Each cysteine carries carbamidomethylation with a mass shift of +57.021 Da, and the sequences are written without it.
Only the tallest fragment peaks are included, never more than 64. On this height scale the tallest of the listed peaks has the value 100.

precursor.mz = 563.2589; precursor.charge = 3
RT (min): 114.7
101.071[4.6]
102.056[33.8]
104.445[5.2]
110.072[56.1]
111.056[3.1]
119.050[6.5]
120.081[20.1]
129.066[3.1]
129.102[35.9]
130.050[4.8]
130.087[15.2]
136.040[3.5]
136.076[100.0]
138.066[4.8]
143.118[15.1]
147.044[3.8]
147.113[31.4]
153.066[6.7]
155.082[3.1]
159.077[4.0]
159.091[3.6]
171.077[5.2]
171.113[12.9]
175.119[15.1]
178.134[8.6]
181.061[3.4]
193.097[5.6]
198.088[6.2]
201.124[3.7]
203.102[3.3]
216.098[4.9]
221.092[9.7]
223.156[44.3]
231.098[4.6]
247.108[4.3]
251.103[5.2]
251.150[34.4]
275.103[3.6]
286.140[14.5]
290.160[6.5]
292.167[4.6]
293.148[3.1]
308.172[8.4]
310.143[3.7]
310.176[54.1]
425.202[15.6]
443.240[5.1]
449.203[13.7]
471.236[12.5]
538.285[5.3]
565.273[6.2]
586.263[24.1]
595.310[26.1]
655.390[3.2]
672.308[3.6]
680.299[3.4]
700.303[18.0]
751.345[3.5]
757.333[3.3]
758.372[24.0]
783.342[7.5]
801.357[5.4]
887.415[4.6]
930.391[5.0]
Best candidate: HIGYDNTEYGIDYK
Est. probability: 99%
PTMs: none | Elemental formula: C76H106N18O26 | Precursor mass error: +1.4 ppm | Share of listed intensity explained: 82% | Cleavages seen: 12 of 13 | Organism: Bordetella bronchiseptica | Measured neutral mass: 1686.755 Da | Order not shown by the fragments: H1-I2
Assigned peaks: y1 at 147.113; y2 at 310.176; y3 at 425.202; y4 at 538.285; y5 at 595.310; y6 at 758.372; y7 at 887.415; b2 at 251.150; b3 at 308.172; b4 at 471.236; b5 at 586.263; b6 at 700.303; b7 at 801.357; b8 at 930.391; y1-H2O at 129.102; y1-NH3 at 130.087; y2-H2O at 292.167; y2-NH3 at 293.148; b3-H2O at 290.160; b7-H2O at 783.342; a2 at 223.156; a4 at 443.240; a6 at 672.308; int(IG-CO) at 143.118; int(IG) at 171.113; int(GY-CO) at 193.097; int(NT-H2O) at 198.088; int(TE-CO) at 203.102; int(NT) at 216.098; int(GY) at 221.092; int(TE) at 231.098; int(GID) at 286.140; int(IGYD) at 449.203; immonium E at 102.056; immonium H at 110.072; immonium Y at 136.076

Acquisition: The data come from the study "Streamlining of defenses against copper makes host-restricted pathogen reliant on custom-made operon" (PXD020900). The sample was prepared from Bordetella bronchiseptica. Sample details: material: cells; medium: Stainer-Scholte medium. Enzymatic digestion was performed using trypsin. The data come from Q Exactive.